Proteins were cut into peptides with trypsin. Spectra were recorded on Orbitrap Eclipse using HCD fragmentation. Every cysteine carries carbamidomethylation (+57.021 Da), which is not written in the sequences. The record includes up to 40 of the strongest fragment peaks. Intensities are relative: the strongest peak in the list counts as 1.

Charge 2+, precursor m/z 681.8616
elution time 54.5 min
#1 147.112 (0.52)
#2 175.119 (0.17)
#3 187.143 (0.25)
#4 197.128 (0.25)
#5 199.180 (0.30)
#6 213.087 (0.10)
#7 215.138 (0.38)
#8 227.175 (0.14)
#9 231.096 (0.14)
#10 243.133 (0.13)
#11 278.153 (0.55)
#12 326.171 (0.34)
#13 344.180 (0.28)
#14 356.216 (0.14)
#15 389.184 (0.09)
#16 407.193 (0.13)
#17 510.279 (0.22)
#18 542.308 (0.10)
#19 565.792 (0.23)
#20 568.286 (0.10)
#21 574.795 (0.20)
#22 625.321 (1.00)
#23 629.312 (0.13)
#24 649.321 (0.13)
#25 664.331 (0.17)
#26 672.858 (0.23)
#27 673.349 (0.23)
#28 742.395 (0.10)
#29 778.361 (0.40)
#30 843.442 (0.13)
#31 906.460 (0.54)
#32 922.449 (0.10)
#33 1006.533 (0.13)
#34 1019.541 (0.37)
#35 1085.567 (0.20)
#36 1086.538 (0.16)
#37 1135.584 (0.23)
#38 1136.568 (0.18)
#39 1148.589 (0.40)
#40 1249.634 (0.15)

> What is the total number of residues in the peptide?
It contains 11 residues.

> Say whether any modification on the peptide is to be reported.
Negative.

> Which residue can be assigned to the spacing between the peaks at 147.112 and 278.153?
The distance between the peaks is 131.041, which fits the residue mass of methionine (M), 131.040.

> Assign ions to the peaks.
147.112 y1 | 187.143 a2 | 197.128 b2-H2O | 213.087 internal-TE-H2O | 215.138 b2 | 231.096 internal-TE | 243.133 internal-EL | 278.153 y2 | 326.171 b3-H2O | 344.180 b3 | 389.184 y3-H2O | 407.193 y3 | 510.279 y8²⁺ | 565.792 y9-H2O²⁺ | 574.795 y9²⁺ | 625.321 y10²⁺ | 649.321 y5 | 672.858 precursor-H2O²⁺ | 673.349 precursor-NH3²⁺ | 778.361 y6 | 843.442 b7 | 906.460 y7 | 1019.541 y8 | 1085.567 b9 | 1148.589 y9 | 1249.634 y10

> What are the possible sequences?
ITELKEEIEMK, probability 99%

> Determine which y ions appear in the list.
y1, y2, y3, y5, y6, y7, y8, y9 and y10.

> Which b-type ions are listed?
b2, b3, b7 and b9.